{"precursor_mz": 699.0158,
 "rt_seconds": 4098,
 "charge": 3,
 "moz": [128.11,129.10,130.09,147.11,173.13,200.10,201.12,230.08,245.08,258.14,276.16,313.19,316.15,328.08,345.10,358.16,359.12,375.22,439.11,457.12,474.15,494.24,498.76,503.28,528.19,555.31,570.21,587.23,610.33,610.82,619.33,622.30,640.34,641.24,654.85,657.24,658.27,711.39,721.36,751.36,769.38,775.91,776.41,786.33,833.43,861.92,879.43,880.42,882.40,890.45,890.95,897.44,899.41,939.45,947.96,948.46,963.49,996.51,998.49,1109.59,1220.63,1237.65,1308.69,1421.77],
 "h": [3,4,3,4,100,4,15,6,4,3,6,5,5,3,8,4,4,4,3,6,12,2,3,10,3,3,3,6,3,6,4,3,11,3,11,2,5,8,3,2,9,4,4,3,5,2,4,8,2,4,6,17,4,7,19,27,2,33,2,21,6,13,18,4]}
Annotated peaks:
y1 147.11
y3 375.22
y5 503.28
y6 640.34
y7 769.38
y8 897.44
y9 996.51
y9++ 498.76
y10 1109.59
y11 1237.65
y11++ 619.33
y12 1308.69
y12++ 654.85
y13 1421.77
y13++ 711.39
y14++ 775.91
y15++ 833.43
y16++ 890.45
y17++ 947.96
b2 201.12
b3 316.15
y1-H2O 129.10
y1-NH3 130.09
y2-H2O 258.14
y8-H2O 879.43
y8-NH3 880.42
y11-NH3 1220.63
y11-H2O++ 610.33
y11-NH3++ 610.82
y17-NH3++ 939.45
b5-NH3 528.19
a2 173.13
int(AQ) 200.10
int(DN) 230.08
int(DE) 245.08
int(LAQ) 313.19
int(DND) 345.10
int(DEL) 358.16
int(NDE) 359.12
int(DNDE) 474.15
int(VQEH) 494.24
y14++ iso1 776.41
y16++ iso1 890.95
y17++ iso1 948.46
Top hit: TVDNDELAQIVQEHGAVEK (prob. 99%)
PTMs: none; Cleavages seen: 15 of 18; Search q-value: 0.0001; Protein: Small ribosomal subunit protein cS22 (KIW84_055717, A0A9D4WWD3); Protein's organism: Pisum sativum; Stretches of unproven order: T1-V2, G15-A16, V17-E18

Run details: Species sampled: Lathyrus oleraceus. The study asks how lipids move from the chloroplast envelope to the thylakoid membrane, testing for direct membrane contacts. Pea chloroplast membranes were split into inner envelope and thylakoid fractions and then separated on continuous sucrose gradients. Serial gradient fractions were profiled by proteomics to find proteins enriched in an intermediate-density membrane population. Sample details: material: chloroplast membrane fraction; extract: sucrose gradient membrane fraction, in-gel tryptic digest. Cleavage enzyme: trypsin. Data were collected on Orbitrap Eclipse.